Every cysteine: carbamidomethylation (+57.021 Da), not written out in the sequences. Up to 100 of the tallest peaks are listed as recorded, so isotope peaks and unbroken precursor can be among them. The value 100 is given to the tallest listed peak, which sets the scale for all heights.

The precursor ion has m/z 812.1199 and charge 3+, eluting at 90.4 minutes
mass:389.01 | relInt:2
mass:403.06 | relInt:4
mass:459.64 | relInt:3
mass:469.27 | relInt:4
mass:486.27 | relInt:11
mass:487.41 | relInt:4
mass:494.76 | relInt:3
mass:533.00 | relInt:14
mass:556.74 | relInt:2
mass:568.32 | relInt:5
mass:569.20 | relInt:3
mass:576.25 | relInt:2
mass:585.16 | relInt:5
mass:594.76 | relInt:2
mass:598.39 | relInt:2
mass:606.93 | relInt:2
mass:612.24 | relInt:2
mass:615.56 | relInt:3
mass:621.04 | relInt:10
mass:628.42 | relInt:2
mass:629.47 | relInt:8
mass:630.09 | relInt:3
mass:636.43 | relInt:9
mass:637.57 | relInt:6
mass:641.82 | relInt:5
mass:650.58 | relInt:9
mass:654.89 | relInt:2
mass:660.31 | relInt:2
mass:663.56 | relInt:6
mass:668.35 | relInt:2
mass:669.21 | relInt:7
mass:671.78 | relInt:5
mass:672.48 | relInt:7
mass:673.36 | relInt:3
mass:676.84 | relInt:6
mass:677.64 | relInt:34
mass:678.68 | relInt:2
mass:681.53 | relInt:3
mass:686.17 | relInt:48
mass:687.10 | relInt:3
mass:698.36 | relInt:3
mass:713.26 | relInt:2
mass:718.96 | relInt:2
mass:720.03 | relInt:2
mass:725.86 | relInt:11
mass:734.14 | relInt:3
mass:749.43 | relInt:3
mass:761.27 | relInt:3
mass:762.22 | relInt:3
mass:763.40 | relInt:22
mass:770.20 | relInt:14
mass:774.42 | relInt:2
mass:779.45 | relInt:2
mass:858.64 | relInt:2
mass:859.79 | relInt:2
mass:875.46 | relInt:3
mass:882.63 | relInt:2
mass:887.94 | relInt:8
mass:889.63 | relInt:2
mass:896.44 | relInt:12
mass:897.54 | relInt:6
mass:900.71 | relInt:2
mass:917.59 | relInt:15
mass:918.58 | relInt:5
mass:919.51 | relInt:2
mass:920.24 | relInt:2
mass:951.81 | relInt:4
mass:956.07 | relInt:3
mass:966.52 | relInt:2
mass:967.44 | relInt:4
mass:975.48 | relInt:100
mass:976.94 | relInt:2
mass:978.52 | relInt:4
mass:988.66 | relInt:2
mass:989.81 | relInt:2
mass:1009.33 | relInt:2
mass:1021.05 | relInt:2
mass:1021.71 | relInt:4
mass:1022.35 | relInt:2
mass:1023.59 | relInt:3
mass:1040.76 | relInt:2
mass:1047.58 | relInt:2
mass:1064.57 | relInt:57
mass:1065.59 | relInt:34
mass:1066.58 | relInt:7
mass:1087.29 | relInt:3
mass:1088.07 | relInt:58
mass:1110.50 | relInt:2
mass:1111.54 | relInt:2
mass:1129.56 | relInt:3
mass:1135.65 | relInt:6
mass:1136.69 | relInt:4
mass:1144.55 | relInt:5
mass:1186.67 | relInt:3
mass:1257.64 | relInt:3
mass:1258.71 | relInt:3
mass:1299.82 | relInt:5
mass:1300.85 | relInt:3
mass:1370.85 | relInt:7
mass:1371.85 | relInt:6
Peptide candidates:
1. NKLIGNFQLTGIAPAPKGQPQIE - 99%
PTMs: none
Share of listed intensity explained: 57%
Backbone bonds with an ion: 9 of 22
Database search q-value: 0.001
Protein: Iron-sulfur cluster biogenesis chaperone, mitochondrial (ssc1, P22774)
Protein positions: 494-516
Organism: Schizosaccharomyces pombe
Measured neutral mass: 2433.338 Da
Termini: one end was not made by the enzyme
Stretches of unproven order: N1-T10, P16-Q19, P20-Q21
Peak labels: [(486.27, "y(4)"), (487.41, "y(4) iso1"), (533.00, "y(10)^2+"), (650.58, "b(12)^2+ or b(19)^3+"), (686.17, "b(13)^2+"), (763.40, "b(22)^3+"), (770.20, "b(15)^2+"), (896.44, "y(8)"), (967.44, "y(9)"), (975.48, "b(19)^2+"), (1064.57, "y(10)"), (1065.59, "y(10) iso1"), (1088.07, "b(21)^2+"), (1129.56, "b(10)"), (1135.65, "y(11)"), (1136.69, "y(11) iso1"), (1186.67, "b(11)"), (1299.82, "b(12)"), (1300.85, "b(12) iso1"), (1370.85, "b(13)"), (1371.85, "b(13) iso1")]

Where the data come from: Sampled organism(s): Schizosaccharomyces pombe OY26. Digestion was done with Glu-C. MS instrument: LTQ Orbitrap Elite | fragmentation: CID. The fragment scans are low resolution (about ±0.5 m/z).